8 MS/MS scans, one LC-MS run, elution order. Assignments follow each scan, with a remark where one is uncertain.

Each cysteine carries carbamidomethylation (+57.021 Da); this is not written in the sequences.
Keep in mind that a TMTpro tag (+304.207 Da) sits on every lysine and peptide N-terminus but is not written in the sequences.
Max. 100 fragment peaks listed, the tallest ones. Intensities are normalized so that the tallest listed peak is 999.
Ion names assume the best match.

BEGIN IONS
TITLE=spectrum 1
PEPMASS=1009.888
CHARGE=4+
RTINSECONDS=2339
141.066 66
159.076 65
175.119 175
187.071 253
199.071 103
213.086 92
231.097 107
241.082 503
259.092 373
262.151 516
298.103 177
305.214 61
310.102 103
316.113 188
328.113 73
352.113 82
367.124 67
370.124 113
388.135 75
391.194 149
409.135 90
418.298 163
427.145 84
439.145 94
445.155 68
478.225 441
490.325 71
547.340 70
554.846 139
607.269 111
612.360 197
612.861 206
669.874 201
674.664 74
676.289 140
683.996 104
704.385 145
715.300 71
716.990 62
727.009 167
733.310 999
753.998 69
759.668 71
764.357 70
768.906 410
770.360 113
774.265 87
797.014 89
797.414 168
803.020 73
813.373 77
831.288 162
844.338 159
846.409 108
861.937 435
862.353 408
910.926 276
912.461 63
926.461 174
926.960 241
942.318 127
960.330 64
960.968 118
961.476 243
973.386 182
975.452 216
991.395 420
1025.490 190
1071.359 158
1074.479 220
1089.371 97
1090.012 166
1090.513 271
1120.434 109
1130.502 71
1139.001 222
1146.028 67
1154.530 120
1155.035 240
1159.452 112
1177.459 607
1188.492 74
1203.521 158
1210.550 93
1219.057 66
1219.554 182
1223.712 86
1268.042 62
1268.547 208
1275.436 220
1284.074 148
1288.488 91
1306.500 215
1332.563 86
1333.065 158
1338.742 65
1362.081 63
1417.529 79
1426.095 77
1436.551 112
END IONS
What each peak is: 733.310 is y7-98, 1177.459 is y11-98, 262.151 is y2, 241.082 is internal-EE-18, 478.225 is y4, 861.937 is b10-98^2, 991.395 is y9-98, 768.906 is b8-98^2, 862.353 is y8-98, 259.092 is internal-EE, 910.926 is b10^2, 187.071 is internal-EG, 926.960 is b11-98^2 13C, 1139.001 is b14-98^2, 1074.479 is b13-98^2, 1275.436 is y11, 975.452 is b11^2, 1306.500 is y12-98, 612.861 is b5^2 13C, 669.874 is b6^2, 612.360 is b5^2, 316.113 is internal-EGE, 298.103 is internal-EGE-18, 175.119 is y1, 926.461 is b11-98^2, 797.414 is b9-98^2, 418.298 is b1, 831.288 is y7, 1203.521 is b15-98^2, 1071.359 is y9-18, 1333.065 is b17-98^2 13C, 391.194 is y3, 704.385 is b7-98^2, 676.289 is y6-98, 554.846 is b4^2, 942.318 is y8-18, 370.124 is internal-EEE-18, 607.269 is y5, 1120.434 is y10-98, 846.409 is b9^2, 231.097 is internal-EE-28, 1089.371 is y9, 774.265 is y6, 1223.712 is b5, 1332.563 is b17-98^2, 388.135 is internal-EEE, 490.325 is b3^2, 547.340 is b2, 445.155 is internal-EGEE, 159.076 is internal-EG-28, 1338.742 is b6, 960.330 is y8, 1268.042 is b16-98^2, 305.214 is cleaved tag
Sequence: IEKEDDS(+79.97)EGEES(+79.97)EEEEEGEEEGS(+79.97)ESESR
Reliability: firm
Alternatives: none found
Molecular formula: C138[13C]14H239N34[15N]4O83P3

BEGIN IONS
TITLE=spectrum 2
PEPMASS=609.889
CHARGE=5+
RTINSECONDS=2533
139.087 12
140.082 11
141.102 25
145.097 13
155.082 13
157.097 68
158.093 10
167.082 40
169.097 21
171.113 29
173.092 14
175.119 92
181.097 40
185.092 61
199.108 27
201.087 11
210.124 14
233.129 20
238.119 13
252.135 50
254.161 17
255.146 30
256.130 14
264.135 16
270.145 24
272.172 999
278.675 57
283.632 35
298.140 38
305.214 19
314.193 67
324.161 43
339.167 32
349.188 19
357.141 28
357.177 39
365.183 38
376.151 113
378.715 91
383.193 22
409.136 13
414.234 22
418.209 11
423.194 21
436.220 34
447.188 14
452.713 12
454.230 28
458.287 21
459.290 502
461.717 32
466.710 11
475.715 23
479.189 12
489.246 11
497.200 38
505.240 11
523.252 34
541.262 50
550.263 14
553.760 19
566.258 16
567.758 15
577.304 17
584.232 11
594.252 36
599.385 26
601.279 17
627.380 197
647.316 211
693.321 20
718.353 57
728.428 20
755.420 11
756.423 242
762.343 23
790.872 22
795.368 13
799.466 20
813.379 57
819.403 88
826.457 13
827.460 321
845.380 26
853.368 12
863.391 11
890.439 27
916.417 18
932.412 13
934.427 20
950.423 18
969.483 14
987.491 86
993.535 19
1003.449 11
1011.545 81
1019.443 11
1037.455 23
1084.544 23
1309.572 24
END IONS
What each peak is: 272.172 is y2, 459.290 is b2, 827.460 is b6, 756.423 is b5, 647.316 is y5, 627.380 is b4, 376.151 is internal-PYD, 175.119 is y1, 819.403 is y7, 987.491 is y9, 1011.545 is b8, 157.097 is internal-PS-28, 185.092 is internal-PS, 718.353 is y6, 252.135 is internal-PTA-18, 541.262 is internal-PSPTAS, 324.161 is y5^2, 167.082 is internal-PS-18, 181.097 is internal-PT-18, 357.177 is internal-SPTA, 298.140 is internal-PAE, 255.146 is y2-17, 171.113 is internal-PT-28, 454.230 is internal-PSPTA, 357.141 is internal-PSGD, 890.439 is y8, 199.108 is internal-PT, 599.385 is a4, 141.102 is internal-PA-28, 270.145 is internal-PTA, 1084.544 is y10, 383.193 is internal-PSPT, 790.872 is y16-98^2, 169.097 is internal-PA, 728.428 is a5, 799.466 is a6, 305.214 is cleaved tag, 993.535 is b8-18, 254.161 is y2-18, 173.092 is internal-TA, 447.188 is internal-APYD, 550.263 is y4, 256.130 is internal-APS, 969.483 is y9-18, 155.082 is internal-GP, 145.097 is internal-TA-28, 238.119 is internal-APS-18, 201.087 is internal-AE, 158.093 is y1-17
Sequence: PGPAEAPSPTASPSGDAS(+79.97)PPATAPYDPR
Reliability: fair
Alternatives: PGPAEAPSPTASPS(+79.97)GDASPPATAPYDPR - speculative; PGPAEAPSPTAS(+79.97)PSGDASPPATAPYDPR - speculative
Same sequence; the site is what is uncertain.

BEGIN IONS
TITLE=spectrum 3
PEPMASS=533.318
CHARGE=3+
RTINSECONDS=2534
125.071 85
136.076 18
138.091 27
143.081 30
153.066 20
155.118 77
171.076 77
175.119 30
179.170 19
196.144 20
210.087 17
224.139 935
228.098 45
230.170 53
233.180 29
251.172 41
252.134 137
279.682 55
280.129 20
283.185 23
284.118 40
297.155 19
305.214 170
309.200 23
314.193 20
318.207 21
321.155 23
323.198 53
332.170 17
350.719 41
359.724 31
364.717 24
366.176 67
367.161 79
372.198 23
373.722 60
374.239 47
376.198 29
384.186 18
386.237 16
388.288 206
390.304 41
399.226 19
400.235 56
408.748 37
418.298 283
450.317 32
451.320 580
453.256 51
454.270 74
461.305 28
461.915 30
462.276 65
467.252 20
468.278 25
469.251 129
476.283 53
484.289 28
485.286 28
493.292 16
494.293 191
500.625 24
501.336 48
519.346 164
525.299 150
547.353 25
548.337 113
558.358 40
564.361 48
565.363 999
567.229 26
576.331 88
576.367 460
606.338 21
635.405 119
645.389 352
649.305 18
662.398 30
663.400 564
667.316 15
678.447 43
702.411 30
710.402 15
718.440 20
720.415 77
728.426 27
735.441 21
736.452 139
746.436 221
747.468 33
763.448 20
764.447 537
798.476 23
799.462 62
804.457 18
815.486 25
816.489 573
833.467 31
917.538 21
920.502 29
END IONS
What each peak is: -
Sequence: no confident match

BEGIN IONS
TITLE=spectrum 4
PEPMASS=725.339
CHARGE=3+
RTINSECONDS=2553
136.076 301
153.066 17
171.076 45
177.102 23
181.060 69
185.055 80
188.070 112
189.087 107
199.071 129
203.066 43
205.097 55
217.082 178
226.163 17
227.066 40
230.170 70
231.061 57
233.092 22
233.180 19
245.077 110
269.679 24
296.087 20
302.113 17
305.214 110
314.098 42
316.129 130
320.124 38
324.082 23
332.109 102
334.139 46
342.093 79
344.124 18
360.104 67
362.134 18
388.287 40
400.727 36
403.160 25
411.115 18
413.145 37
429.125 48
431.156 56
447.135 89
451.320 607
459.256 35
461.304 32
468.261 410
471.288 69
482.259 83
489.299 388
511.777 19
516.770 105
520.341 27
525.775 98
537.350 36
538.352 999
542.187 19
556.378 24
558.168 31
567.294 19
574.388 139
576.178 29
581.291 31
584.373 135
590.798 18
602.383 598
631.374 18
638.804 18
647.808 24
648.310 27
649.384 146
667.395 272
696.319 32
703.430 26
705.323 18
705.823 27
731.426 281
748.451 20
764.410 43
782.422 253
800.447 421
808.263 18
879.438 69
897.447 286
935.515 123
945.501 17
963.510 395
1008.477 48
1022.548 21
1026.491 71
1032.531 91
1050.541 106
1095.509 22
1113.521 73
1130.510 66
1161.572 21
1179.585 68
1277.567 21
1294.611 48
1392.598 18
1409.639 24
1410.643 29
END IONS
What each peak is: 538.352 is y2, 451.320 is y1, 602.383 is b3, 800.447 is b5-98, 963.510 is b6-98, 489.299 is b2, 136.076 is Y immonium, 897.447 is y5, 731.426 is b4, 667.395 is y3, 782.422 is y4, 217.082 is internal-SE, 649.384 is y3-18, 574.388 is a3, 584.373 is b3-18, 199.071 is internal-SE-18, 245.077 is internal-ED, 305.214 is cleaved tag, 189.087 is internal-SE-28, 1050.541 is b7-98, 332.109 is internal-SED, 447.135 is internal-SEDD, 342.093 is internal-EDD-18, 1113.521 is y7, 1026.491 is y6, 879.438 is y5-18, 471.288 is b2-18, 1179.585 is b8-98, 360.104 is internal-EDD, 1130.510 is b7-18, 231.061 is internal-DD, 1294.611 is b9-98, 1008.477 is y6-18, 203.066 is internal-DD-28, 764.410 is y4-18, 314.098 is internal-SED-18, 227.066 is internal-ED-18, 461.304 is a2, 1410.643 is b10-98 13C, 520.341 is y2-18, 703.430 is a4, 269.679 is y2^2, 1409.639 is b10-98, 1095.509 is y7-18, 1277.567 is b8, 1392.598 is b9, 226.163 is y1^2
Sequence: PSIES(+79.97)YSEDDESK
Reliability: firm
Alternatives: none found
Molecular formula: C77[13C]14H143N16[15N]4O38P
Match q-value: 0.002

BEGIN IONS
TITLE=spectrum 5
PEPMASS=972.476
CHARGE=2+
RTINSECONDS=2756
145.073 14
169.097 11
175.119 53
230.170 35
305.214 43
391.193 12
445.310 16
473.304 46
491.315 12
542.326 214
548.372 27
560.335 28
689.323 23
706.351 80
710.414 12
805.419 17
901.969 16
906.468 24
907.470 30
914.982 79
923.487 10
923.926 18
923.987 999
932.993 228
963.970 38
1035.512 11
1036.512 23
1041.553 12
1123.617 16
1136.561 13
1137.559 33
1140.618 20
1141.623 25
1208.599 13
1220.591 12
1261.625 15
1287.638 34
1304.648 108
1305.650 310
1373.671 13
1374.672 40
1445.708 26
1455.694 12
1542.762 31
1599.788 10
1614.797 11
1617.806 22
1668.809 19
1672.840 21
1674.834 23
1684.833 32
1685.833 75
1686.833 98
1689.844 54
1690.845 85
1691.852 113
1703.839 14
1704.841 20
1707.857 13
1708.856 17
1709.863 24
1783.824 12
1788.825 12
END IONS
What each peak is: 542.326 is b3-98, 1304.648 is y12, 706.351 is y6, 175.119 is y1, 473.304 is b2, 305.214 is cleaved tag, 963.970 is prec-17^2, 1141.623 is b9-98 13C, 906.468 is y8, 689.323 is y6-17, 1140.618 is b9-98, 805.419 is y7, 445.310 is a2, 1373.671 is y13-98, 1136.561 is y10, 391.193 is y3, 710.414 is b5-98, 1220.591 is b9-18, 1041.553 is b8-98, 1035.512 is y9, 923.487 is prec-98^2
Sequence: PAS(+79.97)PATETVPAFSER
Reliability: firm
Alternatives: none found
Molecular formula: C76[13C]7H132N19[15N]2O30P
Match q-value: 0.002

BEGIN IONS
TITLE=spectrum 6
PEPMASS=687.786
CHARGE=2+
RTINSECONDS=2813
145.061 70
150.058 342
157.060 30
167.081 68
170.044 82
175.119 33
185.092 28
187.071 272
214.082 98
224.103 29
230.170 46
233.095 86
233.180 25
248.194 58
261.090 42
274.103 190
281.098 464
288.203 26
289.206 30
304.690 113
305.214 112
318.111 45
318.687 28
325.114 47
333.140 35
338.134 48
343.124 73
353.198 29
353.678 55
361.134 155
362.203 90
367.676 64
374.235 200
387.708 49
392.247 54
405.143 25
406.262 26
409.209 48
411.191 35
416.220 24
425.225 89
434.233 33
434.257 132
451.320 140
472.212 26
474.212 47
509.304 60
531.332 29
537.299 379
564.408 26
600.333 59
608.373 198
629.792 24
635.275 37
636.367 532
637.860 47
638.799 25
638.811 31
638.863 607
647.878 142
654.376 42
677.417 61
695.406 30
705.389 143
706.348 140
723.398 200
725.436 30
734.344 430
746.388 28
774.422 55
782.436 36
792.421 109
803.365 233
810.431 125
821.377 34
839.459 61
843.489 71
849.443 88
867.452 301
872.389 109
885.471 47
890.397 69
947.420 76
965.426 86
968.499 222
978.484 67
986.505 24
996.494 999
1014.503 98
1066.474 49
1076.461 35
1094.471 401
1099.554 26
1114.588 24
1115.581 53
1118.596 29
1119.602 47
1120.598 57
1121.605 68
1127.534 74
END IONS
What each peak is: 996.494 is b7-98, 636.367 is b3-98, 281.098 is y2, 734.344 is b3, 1094.471 is b7, 537.299 is b2-98, 150.058 is y1, 867.452 is b6-98, 187.071 is internal-GE, 803.365 is b4-18, 723.398 is b4-98, 274.103 is internal-SGE, 361.134 is internal-SSGE, 706.348 is a3, 810.431 is b5-98, 305.214 is cleaved tag, 965.426 is b6, 233.095 is internal-EM-28, 947.420 is b6-18, 1127.534 is b8-98, 145.061 is internal-SG, 890.397 is b5-18, 1066.474 is a7, 318.111 is internal-GEM, 261.090 is internal-EM, 635.275 is b2, 1076.461 is b7-18, 821.377 is b4, 472.212 is b1, 405.143 is internal-SGEM, 638.799 is prec-98^2
Sequence: S(+79.97)YVSSGEMM
Reliability: firm
Alternatives: none found
Molecular formula: C48[13C]7H89N10[15N]2O22PS2
Specificity: one end was not made by the enzyme

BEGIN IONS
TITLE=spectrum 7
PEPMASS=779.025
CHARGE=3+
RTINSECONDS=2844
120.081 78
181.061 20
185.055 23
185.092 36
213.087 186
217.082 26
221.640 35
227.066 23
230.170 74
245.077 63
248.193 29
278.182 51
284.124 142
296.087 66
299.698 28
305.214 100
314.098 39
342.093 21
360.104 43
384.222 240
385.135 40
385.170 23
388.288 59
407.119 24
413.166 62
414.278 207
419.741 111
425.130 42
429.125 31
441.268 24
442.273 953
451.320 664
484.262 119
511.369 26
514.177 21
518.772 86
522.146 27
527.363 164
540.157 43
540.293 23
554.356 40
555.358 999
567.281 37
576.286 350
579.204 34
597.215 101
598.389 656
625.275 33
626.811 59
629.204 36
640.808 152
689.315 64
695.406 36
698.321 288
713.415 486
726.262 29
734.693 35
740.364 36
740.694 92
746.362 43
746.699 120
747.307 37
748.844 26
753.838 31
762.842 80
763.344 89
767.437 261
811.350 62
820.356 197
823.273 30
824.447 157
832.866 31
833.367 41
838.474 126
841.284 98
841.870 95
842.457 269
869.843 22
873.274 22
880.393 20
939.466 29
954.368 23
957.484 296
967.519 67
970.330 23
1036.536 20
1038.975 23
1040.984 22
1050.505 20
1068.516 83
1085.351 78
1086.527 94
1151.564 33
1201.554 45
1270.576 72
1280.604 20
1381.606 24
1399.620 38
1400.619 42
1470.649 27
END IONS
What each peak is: 555.358 is b2, 442.273 is b1, 451.320 is y1, 598.389 is y2, 713.415 is y3, 576.286 is b8-98^2, 957.484 is y5, 698.321 is b10-98^2, 842.457 is y4, 767.437 is b4, 384.222 is b4^2, 414.278 is a1, 820.356 is b12-98^2, 213.087 is internal-PD, 527.363 is a2, 824.447 is y4-18, 640.808 is b9-98^2, 284.124 is internal-PDA, 838.474 is b5, 484.262 is b6^2, 419.741 is b5^2, 305.214 is cleaved tag, 841.870 is y12-98^2, 1086.527 is y6, 763.344 is b11-98^2 13C, 518.772 is b7-98^2, 1068.516 is y6-18, 762.842 is b11-98^2, 120.081 is F immonium, 1270.576 is y8-98, 967.519 is b6, 245.077 is internal-DE, 413.166 is internal-PDAE, 278.182 is b2^2, 1201.554 is y7, 746.362 is prec-98^3, 360.104 is internal-DED, 1400.619 is y9-98 13C, 1399.620 is y9-98, 747.307 is b10^2, 185.092 is internal-PD-28, 695.406 is y3-18, 221.640 is b1^2, 1151.564 is b8-98, 625.275 is b8^2, 939.466 is y5-18, 299.698 is y2^2, 1470.649 is y10-98, 217.082 is internal-DE-28, 227.066 is internal-DE-18, 342.093 is internal-DED-18, 1280.604 is b9-98, 1036.536 is b7-98
Sequence: HLPDAES(+79.97)DEDEDFK
Reliability: firm
Alternatives: none found
Molecular formula: C85[13C]14H150N19[15N]4O39P
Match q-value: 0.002
Specificity: one end was not made by the enzyme

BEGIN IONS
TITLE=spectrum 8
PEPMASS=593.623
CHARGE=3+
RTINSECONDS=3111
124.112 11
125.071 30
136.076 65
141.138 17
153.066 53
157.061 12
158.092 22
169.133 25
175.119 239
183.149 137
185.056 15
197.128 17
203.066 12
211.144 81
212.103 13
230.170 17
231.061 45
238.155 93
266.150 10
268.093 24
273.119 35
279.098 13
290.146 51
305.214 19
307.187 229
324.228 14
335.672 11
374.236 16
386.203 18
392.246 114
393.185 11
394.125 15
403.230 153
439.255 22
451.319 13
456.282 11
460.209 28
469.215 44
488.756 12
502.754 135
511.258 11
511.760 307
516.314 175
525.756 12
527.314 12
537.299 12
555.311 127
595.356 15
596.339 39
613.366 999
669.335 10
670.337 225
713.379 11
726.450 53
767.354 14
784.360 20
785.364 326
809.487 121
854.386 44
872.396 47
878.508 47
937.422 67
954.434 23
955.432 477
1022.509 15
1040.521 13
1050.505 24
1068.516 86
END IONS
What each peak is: 613.366 is y5, 955.432 is b6-98, 785.364 is b4, 175.119 is y1, 307.187 is y5^2, 670.337 is b3, 516.314 is y4, 403.230 is y3, 183.149 is internal-LP-28, 555.311 is b2, 809.487 is y7-98, 392.246 is b1, 1068.516 is b7-98, 211.144 is internal-LP, 136.076 is Y immonium, 726.450 is y6, 290.146 is y2, 872.396 is b5, 231.061 is internal-DD, 854.386 is b5-18, 596.339 is y5-17, 273.119 is y2-17, 158.092 is y1-17, 439.255 is internal-PLID, 305.214 is cleaved tag, 386.203 is y3-17, 595.356 is y5-18, 185.056 is internal-DS-18, 394.125 is internal-YDD, 324.228 is internal-LPL, 767.354 is b4-18, 279.098 is internal-YD, 527.314 is a2, 537.299 is b2-18, 203.066 is internal-DS
Sequence: SYDDST(+79.97)LPLIDR
Reliability: good
Alternatives: none found
Molecular formula: C68[13C]7H121N16[15N]2O29P
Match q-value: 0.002
Specificity: one end was not made by the enzyme

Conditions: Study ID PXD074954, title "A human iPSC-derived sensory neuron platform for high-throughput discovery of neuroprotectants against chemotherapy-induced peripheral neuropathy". Sample from Homo sapiens. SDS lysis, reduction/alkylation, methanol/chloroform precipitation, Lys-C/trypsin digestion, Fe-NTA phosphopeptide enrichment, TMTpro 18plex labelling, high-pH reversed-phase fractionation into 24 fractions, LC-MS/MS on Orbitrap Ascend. The sample: run type: fraction series; extract: Fe-NTA phosphopeptide enrichment; fraction: 19. Proteins were proteolysed with trypsin. Peptides were fragmented with HCD and the spectra were recorded on Orbitrap Ascend.